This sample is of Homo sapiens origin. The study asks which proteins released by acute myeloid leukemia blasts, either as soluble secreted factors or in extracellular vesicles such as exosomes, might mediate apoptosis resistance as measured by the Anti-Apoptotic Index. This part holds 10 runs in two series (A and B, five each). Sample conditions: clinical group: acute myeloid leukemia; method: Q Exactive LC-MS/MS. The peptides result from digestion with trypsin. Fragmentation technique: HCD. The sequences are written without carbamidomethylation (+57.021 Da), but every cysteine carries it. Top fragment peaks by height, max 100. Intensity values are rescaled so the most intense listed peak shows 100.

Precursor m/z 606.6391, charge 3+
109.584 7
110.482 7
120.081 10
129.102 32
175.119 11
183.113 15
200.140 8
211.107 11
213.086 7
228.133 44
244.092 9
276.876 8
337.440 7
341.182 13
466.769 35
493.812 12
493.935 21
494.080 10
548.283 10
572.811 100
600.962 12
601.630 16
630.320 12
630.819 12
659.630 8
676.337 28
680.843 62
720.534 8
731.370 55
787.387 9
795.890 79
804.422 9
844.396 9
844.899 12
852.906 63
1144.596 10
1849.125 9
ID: LNETTDPDKKQMLER
How sure: very strong
Runners-up: none in contention
Modifications: none | Calculated mass: 1816.8989 Da | Mass error: -1.9 ppm | Matched intensity: 78% | Species: Homo sapiens | Neutral mass: 1816.895 Da | Residues the ladder does not order: P7-D8, M12-E14
Interpreted peaks: y1+ = 175.12 | a2+ = 200.14 | b2-NH3+ = 211.11 | DP internal = 213.09 | b2+ = 228.13 | NE internal = 244.09 | PDK internal = 341.18 | y7++ = 466.77 | y4+ = 548.28 | y9++ = 572.81 | prec-NH3+++ = 600.96 | y10++ = 630.32 | y10++ isotope = 630.82 | y5+ = 676.34 | y11++ = 680.84 | y12++ = 731.37 | y13-NH3++ = 787.39 | y13++ = 795.89 | y6+ = 804.42 | y14-NH3++ = 844.40 | y14-NH3++ isotope = 844.90 | y14++ = 852.91 | y9+ = 1144.60